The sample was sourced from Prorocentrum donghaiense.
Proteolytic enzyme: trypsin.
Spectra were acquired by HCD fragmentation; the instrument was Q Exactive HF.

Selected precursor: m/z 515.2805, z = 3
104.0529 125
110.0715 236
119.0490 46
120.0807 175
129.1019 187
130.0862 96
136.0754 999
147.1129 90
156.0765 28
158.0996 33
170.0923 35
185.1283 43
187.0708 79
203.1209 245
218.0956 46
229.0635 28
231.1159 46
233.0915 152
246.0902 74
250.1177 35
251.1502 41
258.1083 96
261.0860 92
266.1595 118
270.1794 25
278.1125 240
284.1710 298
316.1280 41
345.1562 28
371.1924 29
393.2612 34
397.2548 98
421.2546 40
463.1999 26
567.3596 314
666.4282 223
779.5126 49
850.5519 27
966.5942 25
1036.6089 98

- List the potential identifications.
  {"YNMVADALVGIIHK": "99%"}

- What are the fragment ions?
  147.1129 [y(1)], 284.1710 [y(2)], 397.2548 [y(3)], 567.3596 [y(5)], 666.4282 [y(6)], 779.5126 [y(7)], 850.5519 [y(8)], 1036.6089 [y(10)], 278.1125 [b(2)], 129.1019 [y(1)-H2O], 130.0862 [y(1)-NH3], 266.1595 [y(2)-H2O], 261.0860 [b(2)-NH3], 250.1177 [a(2)], 185.1283 [internal AL], 187.0708 [internal AD], 203.1209 [internal MV-CO], 218.0956 [internal NM-CO], 231.1159 [internal MV], 246.0902 [internal NM], 251.1502 [internal IH], 258.1083 [internal ADA], 270.1794 [internal LVG], 345.1562 [internal NMV], 371.1924 [internal ADAL], 421.2546 [internal GIIH], 104.0529 [Imm-M], 110.0715 [Imm-H], 136.0754 [Imm-Y]

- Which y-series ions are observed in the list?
  y1, y2, y3, y5, y6, y7, y8 and y10.

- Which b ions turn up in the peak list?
  b2.

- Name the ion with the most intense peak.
  At m/z 136.0754: Imm-Y, corresponding to the immonium ion of tyrosine.